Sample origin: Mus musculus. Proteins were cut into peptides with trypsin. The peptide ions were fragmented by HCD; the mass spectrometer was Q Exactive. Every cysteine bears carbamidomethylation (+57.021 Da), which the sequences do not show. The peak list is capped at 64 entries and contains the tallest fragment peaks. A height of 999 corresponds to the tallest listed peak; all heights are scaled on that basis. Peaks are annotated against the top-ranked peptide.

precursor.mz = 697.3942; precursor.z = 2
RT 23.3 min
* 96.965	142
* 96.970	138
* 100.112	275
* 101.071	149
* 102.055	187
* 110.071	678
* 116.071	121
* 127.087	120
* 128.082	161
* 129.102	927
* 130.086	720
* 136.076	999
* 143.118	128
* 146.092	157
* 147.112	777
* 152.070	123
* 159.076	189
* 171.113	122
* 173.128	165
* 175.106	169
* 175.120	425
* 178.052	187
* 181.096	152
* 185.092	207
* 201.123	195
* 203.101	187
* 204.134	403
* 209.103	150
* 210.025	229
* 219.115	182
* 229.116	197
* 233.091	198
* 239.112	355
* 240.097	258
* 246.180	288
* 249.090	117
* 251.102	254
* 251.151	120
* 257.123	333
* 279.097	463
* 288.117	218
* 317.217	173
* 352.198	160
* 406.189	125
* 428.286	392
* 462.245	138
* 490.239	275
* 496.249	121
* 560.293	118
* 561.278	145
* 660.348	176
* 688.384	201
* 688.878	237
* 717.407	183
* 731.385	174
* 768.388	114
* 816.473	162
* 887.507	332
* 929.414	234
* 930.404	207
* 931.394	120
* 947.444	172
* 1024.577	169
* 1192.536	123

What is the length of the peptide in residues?
Number of residues: 13.

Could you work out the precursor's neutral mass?
With 1.00728 as the proton mass, (m/z − 1.00728) × 2 = 1392.774 Da.

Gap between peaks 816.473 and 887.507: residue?
The observed gap, 71.034, agrees with the residue mass of alanine (A), 71.037.

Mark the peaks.
147.112  y1+
246.180  y2+
317.217  y3+
717.407  y7+
816.473  y8+
887.507  y9+
1024.577  y10+
257.123  b2+
129.102  y1-H2O+
130.086  y1-NH3+
239.112  b2-H2O+
240.097  b2-NH3+
352.198  b3-H2O+
490.239  b4-NH3+
560.293  b5-H2O+
561.278  b5-NH3+
660.348  b6-NH3+
731.385  b7-NH3+
101.071  a1+
688.384  parent-H2O++
688.878  parent-NH3++
288.117  int. SEA
102.055  E immonium
110.071  H immonium

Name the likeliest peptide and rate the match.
{"QQIHAVALSEAVK": "very strong, 99%"}

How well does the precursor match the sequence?
Computed m/z 697.3935, giving +1.0 ppm error.

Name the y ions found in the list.
y1, y2, y3, y7, y8, y9 and y10.